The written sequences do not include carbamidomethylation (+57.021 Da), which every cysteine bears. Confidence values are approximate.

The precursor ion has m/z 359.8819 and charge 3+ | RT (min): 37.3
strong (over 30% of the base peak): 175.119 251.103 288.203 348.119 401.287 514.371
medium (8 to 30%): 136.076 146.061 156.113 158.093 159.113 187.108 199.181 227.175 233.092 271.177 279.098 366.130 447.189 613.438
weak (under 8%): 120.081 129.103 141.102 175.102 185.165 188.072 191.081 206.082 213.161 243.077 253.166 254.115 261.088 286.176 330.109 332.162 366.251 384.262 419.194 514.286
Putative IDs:
* DYSVVLLLR - 0.99
Modifications: none
Formula: C50H84N12O14
Monoisotopic mass: 1076.6230 Da
Precursor error: +0.8 ppm
Intensity explained: 90%
Cleavages seen: 7 of 8
Source protein: Albumin (ALB, P02768)
Protein positions: 364-372
Neutral mass: 1076.624 Da
Peaks accounted for:
348.12 → b3-18
401.29 → y3
175.12 → y1
251.10 → a2
288.20 → y2
514.37 → y4
279.10 → b2
199.18 → int. LL-28
271.18 → y2-17
159.11 → int. SV-28
136.08 → imm(Y)
447.19 → b4-18
366.13 → b3
227.18 → int. LL
158.09 → y1-17
613.44 → y5
187.11 → int. SV
261.09 → b2-18
384.26 → y3-17
185.17 → int. VL-28
286.18 → int. SVV
213.16 → int. VL

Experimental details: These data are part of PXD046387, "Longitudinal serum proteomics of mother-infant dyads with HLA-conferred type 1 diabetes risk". Species sampled: Homo sapiens. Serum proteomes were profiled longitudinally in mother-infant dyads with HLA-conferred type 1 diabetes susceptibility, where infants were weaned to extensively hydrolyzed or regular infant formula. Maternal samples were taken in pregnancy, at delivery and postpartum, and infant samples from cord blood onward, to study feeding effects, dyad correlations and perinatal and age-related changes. Serum diluted in 8 M urea, reduced (DTT), alkylated (IAA), trypsin digested, SepPak desalted; 500 ng on EASY-nLC 1200 with 40 cm C18 column, Q Exactive HF, data-dependent top-15 HCD. The sample: material: serum; clinical group: HLA-conferred type 1 diabetes risk. The protein sample was treated with trypsin for digestion. Fragmentation: HCD; instrument: Q Exactive HF.